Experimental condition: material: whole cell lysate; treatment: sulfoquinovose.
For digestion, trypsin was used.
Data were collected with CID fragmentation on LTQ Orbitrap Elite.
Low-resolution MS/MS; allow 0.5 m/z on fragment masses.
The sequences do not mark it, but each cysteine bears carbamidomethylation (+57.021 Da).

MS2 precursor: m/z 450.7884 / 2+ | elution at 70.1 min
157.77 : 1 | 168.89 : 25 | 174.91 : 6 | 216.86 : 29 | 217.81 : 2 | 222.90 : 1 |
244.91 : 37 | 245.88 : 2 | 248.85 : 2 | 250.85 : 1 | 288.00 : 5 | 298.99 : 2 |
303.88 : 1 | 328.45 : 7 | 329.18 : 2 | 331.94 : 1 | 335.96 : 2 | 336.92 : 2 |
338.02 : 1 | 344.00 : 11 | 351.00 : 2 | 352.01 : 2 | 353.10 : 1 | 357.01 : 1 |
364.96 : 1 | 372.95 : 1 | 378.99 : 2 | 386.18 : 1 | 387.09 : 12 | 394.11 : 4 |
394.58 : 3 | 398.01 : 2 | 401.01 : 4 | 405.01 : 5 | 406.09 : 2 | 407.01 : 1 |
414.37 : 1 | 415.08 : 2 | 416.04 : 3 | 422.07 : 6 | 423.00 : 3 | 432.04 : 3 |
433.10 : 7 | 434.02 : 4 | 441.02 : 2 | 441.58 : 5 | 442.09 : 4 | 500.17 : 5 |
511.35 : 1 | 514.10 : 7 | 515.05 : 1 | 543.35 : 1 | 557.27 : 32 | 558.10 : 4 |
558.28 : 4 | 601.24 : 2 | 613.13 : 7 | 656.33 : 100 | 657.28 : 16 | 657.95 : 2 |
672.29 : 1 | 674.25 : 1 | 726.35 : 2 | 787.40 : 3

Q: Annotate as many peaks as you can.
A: 174.91 = y1 | 288.00 = y2 | 387.09 = y3 | 500.17 = y4 | 557.27 = y5 | 656.33 = y6 | 787.40 = y7 | 394.11 = y7^2+ | 244.91 = b2 | 344.00 = b3 | 401.01 = b4 | 514.10 = b5 | 613.13 = b6 | 726.35 = b7 | 216.86 = a2 | 441.58 = p-H2O^2+ | 515.05 = b5 iso1 | 558.10 = y5 iso1 | 657.28 = y6 iso1

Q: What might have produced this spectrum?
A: LMVGLVLR, almost certain

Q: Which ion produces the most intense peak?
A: m/z 656.33 = y6; the last 6 residues (VGLVLR), charge 1+.

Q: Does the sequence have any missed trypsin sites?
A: Missed sites: 0.